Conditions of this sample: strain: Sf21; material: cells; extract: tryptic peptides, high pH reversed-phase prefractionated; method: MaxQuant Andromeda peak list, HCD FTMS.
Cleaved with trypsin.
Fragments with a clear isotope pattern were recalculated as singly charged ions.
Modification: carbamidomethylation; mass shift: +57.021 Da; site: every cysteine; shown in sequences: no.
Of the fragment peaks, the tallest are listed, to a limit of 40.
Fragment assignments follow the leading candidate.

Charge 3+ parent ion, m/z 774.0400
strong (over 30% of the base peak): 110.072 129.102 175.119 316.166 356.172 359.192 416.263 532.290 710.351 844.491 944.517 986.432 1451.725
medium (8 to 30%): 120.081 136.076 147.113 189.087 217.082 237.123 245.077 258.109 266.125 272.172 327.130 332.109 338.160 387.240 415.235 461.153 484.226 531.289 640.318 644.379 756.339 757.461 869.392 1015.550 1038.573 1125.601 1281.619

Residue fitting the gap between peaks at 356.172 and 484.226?
The difference is 128.054, which corresponds to glutamine (Q), residue mass 128.059.

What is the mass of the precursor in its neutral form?
Result 2319.098 Da; calc: (m/z − 1.00728) × 3.

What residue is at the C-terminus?
R, arginine.

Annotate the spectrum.
175.119 is y1, 416.263 is y3, 531.289 is y4, 644.379 is y5, 757.461 is y6, 844.491 is y7, 1038.573 is y9, 1125.601 is y10, 1451.725 is y13, 356.172 is b3, 484.226 is b4, 869.392 is b8, 338.160 is b3-18, 258.109 is AGE internal, 266.125 is HQ internal, 327.130 is PND internal, 110.072 is immonium H, 120.081 is immonium F

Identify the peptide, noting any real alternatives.
AFHQQAGEPNDSGHSLLDLQR
Certainty: 0.99

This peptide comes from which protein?
LOW QUALITY PROTEIN: arfGAP with SH3 domain, ANK repeat and PH domain-containing protein (LOC118273008, A0A9R0DYD4, Spodoptera frugiperda), residues 403 to 423; it is shared, with other genes numbering 1.

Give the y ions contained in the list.
y1, y3, y4, y5, y6, y7, y9, y10 and y13.

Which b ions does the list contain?
b3, b4 and b8.